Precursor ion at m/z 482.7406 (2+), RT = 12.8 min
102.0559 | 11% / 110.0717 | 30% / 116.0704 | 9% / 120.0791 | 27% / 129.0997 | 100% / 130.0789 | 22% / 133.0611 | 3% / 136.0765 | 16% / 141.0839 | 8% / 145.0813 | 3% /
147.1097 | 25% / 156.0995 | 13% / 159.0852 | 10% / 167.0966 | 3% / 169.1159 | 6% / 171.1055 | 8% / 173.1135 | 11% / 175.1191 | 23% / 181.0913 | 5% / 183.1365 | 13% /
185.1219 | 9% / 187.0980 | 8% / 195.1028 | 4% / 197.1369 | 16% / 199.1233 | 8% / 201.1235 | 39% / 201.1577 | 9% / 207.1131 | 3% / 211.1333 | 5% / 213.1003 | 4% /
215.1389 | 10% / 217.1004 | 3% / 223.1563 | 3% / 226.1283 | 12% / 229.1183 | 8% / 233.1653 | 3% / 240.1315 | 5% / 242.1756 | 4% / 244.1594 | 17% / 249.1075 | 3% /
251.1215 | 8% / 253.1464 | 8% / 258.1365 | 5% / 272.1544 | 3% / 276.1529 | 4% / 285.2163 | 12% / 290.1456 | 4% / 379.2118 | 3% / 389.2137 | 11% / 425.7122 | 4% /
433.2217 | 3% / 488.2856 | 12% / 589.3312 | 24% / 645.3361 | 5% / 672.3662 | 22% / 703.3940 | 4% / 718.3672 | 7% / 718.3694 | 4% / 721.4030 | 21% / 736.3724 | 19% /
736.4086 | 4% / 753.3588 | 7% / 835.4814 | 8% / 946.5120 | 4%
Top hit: DIM[Oxidation]TVVDR (prob. 0.99)
Modified residues: oxidation on M3 | Monoisotopic mass: 963.4695 Da | Precursor mass error: -3.0 ppm | Cleavages seen: 6 of 7 | Neutral mass: 963.467 Da
Peak assignments: 175.1191 (y1), 290.1456 (y2), 389.2137 (y3), 488.2856 (y4), 589.3312 (y5), 736.3724 (y6), 229.1183 (b2), 672.3662 (y6-CH4SO), 201.1235 (a2)

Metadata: The proteins were cleaved with trypsin.